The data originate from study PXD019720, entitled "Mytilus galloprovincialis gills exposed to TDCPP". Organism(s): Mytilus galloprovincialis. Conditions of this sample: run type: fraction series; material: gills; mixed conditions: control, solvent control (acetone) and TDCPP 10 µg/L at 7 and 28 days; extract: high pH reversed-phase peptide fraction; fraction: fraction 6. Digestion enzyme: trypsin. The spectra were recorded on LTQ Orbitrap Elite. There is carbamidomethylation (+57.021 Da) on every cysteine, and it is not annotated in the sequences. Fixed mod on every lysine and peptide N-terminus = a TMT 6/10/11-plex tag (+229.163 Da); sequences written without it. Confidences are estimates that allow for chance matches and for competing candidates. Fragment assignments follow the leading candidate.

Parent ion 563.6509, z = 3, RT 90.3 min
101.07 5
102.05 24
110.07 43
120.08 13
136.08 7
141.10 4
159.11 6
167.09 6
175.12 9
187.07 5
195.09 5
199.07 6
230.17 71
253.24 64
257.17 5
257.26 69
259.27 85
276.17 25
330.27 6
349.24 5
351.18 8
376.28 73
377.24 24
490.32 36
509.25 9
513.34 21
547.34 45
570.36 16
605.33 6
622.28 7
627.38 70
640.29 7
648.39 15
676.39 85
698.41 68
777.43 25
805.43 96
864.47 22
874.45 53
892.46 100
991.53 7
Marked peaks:
| m/z | ion |
|---|---|
| 376.28 | y1 +K |
| 513.34 | y2 +H |
| 257.17 | y2++ |
| 570.36 | y3 +G |
| 627.38 | y4 +G |
| 698.41 | y5 +A |
| 377.24 | b1 +F |
| 490.32 | b2 +I |
| 547.34 | b3 +G |
| 676.39 | b4 +E |
| 805.43 | b5 +E |
| 892.46 | b6 +S |
| 991.53 | b7 +V |
| 874.45 | b6-H2O |
| 349.24 | a1 |
| 648.39 | a4 |
| 777.43 | a5 |
| 864.47 | a6 |
| 167.09 | int(GH-CO) |
| 187.07 | int(GE) |
| 195.09 | int(GH) |
| 102.05 | Imm-E |
| 110.07 | Imm-H |
| 120.08 | Imm-F |
| 230.17 | intact tag |
Ranking:
1. FIGEESVAGGHK 99%
Molecular formula: C70[13C]8H123N17[15N]2O22 | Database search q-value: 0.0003 | From protein: Inositol-1-monophosphatase (MGAL_10B085758, A0A8B6HF76) | Location: 53-64 | Organism: Mytilus galloprovincialis